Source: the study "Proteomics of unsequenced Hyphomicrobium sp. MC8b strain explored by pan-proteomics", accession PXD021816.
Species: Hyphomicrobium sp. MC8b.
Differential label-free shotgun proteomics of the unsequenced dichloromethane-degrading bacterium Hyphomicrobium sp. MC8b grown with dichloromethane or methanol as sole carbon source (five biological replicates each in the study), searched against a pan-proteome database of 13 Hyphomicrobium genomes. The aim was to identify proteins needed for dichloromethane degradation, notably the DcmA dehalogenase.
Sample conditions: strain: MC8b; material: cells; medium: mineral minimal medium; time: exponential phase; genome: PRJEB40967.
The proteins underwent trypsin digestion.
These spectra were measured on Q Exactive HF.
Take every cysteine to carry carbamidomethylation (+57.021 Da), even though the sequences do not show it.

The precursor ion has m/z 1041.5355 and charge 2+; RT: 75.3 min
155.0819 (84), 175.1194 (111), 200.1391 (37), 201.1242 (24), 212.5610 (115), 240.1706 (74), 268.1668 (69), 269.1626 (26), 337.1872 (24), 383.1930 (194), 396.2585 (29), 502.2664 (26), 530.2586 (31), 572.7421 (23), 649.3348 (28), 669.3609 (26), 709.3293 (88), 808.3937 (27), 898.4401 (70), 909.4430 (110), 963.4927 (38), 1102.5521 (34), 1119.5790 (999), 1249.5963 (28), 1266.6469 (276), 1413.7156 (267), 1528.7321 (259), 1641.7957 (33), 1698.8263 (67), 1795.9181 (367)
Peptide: SAKPGIDFFPLTVNYQER 0.99
Modifications: none
Chemical formula: C96H144N24O28
Monoisotopic mass: 2081.0582 Da
Matched intensity: 92%
Bonds covered: 11 of 17
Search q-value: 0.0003
Fragment matches: 175.1194 y1+; 709.3293 y5+; 808.3937 y6+; 909.4430 y7+; 1119.5790 y9+; 1266.6469 y10+; 1413.7156 y11+; 1528.7321 y12+; 1641.7957 y13+; 1698.8263 y14+; 1795.9181 y15+; 898.4401 y15++; 669.3609 b7+; 963.4927 b9+; 1102.5521 y9-NH3+; 1249.5963 y10-NH3+; 269.1626 b3-H2O+; 155.0819 PG internal; 200.1391 AK internal; 201.1242 TV internal; 268.1668 PGI internal; 383.1930 PGID internal; 396.2585 KPGI internal; 530.2586 PGIDF internal